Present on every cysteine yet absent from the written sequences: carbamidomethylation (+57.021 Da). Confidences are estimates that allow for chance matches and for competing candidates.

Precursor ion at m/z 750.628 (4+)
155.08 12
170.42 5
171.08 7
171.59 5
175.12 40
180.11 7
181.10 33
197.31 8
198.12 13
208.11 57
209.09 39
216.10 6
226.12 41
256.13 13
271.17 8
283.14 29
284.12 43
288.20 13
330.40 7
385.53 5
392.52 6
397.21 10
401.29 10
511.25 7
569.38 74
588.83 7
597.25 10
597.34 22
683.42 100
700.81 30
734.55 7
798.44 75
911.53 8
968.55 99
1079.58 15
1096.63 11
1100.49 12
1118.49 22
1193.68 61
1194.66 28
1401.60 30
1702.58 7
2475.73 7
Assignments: y1 = 175.12; y2 = 288.20; y3 = 401.29; y5 = 569.38; y6 = 683.42; y7 = 798.44; y8 = 911.53; y9 = 968.55; y11^2 = 597.34; b2 = 226.12; y2-17 = 271.17; y10-17 = 1079.58; b2-18 = 208.11; b2-17 = 209.09; b11-17 = 1118.49; b14-17 = 1401.60; b14-18^2 = 700.81; a2 = 198.12; int(PG) = 155.08; int(QS) = 216.10; int(PGT) = 256.13; int(PQG) = 283.14; int(PGE) = 284.12; int(PGEI) = 397.21; int(PQGLD) = 511.25
Matches:
- QPPGTQQSHSSPGEITSSPQGLDNPALLR, probability 0.90
Elemental formula: C126H203N39O46 | Intensity explained: 78% | Cleavages seen: 10 of 28 | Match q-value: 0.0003 | From protein: Protein DDI1 homolog 2 (DDI2, Q5TDH0)

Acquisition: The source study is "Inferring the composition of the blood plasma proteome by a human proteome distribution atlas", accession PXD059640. The origin of the sample is Homo sapiens. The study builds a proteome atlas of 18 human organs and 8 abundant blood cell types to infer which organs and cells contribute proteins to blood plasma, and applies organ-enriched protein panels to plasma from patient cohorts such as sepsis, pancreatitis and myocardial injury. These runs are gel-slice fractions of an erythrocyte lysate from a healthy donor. The protein sample was treated with trypsin for digestion. How were the spectra acquired? On Q Exactive, using HCD.